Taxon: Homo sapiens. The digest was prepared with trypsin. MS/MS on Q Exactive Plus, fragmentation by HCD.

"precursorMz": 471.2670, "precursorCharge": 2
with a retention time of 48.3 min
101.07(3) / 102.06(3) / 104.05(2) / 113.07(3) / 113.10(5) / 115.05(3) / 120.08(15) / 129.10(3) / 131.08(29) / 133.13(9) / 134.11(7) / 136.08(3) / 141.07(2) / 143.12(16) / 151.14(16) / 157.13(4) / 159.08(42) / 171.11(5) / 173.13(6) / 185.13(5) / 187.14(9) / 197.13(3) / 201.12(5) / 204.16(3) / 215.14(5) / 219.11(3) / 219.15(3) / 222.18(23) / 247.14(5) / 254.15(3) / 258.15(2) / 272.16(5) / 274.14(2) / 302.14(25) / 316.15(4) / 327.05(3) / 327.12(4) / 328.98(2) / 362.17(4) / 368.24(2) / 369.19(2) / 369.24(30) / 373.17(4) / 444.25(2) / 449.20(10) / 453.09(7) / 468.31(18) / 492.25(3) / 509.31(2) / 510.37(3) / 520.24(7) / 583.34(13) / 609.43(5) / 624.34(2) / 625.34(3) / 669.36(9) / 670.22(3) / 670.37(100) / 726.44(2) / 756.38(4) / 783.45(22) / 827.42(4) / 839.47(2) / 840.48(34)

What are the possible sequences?
TGISDVFAK(+4) (99%)

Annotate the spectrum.
151.14 -> y1 +K(+4); 222.18 -> y2 +A; 369.24 -> y3 +F; 468.31 -> y4 +V; 583.34 -> y5 +D; 670.37 -> y6 +S; 783.45 -> y7 +I; 840.48 -> y8 +G; 159.08 -> b2 +TG; 272.16 -> b3 +I; 133.13 -> y1-H2O; 134.11 -> y1-NH3; 204.16 -> y2-H2O; 141.07 -> b2-H2O; 254.15 -> b3-H2O; 131.08 -> a2; 143.12 -> int. GI-CO; 171.11 -> int. GI; 173.13 -> int. IS-CO; 201.12 -> int. IS; 219.11 -> int. FA; 219.15 -> int. VF-CO; 247.14 -> int. VF; 258.15 -> int. GIS; 302.14 -> int. SDV; 316.15 -> int. ISD; 362.17 -> int. DVF; 373.17 -> int. GISD; 449.20 -> int. SDVF; 120.08 -> immonium F

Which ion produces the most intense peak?
The signal at m/z 670.37 corresponds to y6, namely the last 6 residues (SDVFAK), charge 1+.

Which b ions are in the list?
b2 and b3.